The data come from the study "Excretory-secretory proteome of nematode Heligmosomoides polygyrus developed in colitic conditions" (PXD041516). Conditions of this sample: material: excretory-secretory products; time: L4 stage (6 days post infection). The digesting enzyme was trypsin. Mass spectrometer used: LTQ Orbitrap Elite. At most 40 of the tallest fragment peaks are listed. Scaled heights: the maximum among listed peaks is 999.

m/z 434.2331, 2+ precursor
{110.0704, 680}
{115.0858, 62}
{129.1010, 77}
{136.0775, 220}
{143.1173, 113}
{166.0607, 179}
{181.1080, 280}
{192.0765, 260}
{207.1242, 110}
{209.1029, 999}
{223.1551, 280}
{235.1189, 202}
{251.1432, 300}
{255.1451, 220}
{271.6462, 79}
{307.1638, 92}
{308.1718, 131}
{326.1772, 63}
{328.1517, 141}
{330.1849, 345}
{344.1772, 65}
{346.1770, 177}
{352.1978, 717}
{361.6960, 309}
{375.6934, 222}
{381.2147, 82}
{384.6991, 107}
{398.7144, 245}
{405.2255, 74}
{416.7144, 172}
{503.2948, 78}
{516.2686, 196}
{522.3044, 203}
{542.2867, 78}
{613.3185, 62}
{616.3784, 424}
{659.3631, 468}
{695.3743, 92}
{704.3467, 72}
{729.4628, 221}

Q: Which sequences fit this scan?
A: AHHGLPHV (prob. 0.99)

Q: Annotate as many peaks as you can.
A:
| m/z | ion |
|---|---|
| 209.1029 | b2+ |
| 352.1978 | y3+ |
| 110.0704 | immonium H |
| 659.3631 | y6+ |
| 330.1849 | y6++ |
| 181.1080 | a2+ |
| 398.7144 | y7++ |
| 375.6934 | b7++ |
| 255.1451 | y2+ |
| 522.3044 | y5+ |
| 235.1189 | internal-PH |
| 516.2686 | b5+ |
| 328.1517 | b3-H2O+ |
| 308.1718 | internal-HGL |
| 207.1242 | internal-PH-CO |
| 307.1638 | b6++ |
| 405.2255 | internal-HGLP |
| 613.3185 | b6+ |

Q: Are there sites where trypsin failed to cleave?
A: None were missed.